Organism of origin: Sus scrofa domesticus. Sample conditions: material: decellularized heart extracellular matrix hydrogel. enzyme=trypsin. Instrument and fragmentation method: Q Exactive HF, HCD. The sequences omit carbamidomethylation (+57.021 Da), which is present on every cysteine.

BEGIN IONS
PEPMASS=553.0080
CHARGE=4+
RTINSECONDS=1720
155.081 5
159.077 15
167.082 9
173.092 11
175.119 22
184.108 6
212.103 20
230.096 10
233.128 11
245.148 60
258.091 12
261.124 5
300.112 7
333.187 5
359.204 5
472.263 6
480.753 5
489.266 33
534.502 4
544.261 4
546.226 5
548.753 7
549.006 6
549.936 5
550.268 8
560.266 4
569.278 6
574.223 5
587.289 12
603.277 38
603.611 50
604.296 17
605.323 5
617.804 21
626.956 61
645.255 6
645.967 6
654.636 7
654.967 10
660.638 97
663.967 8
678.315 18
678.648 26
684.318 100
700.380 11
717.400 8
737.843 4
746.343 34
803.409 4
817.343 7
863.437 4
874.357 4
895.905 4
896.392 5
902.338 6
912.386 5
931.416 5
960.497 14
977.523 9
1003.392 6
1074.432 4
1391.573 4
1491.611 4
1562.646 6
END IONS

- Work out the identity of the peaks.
  175.119  y1
245.148  y4++
717.400  y6
359.204  y6++
977.523  y8
489.266  y8++
569.278  y9++
617.804  y10++
746.343  y12++
549.936  y13+++
603.277  y14+++
626.956  y15+++
660.638  y16+++
684.318  y17+++
159.077  b2
896.392  b16++
472.263  y4-NH3
587.289  y5-NH3
700.380  y6-NH3
863.437  y7-NH3
960.497  y8-NH3
480.753  y8-NH3++
895.905  y14-NH3++
931.416  y15-NH3++
212.103  b3-H2O
548.753  precursor-NH3++++
155.081  int. TA-H2O
173.092  int. TA
230.096  int. PC-CO
233.128  int. PY-CO
258.091  int. PC
261.124  int. PY
574.223  int. CRPC
549.006  precursor-NH3++++ M+1
550.268  y13+++ M+1
603.611  y14+++ M+1

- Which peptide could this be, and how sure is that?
    GTATACRPCPCPYIDASRR (prob. 0.99)

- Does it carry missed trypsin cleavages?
  1 missed: after R18.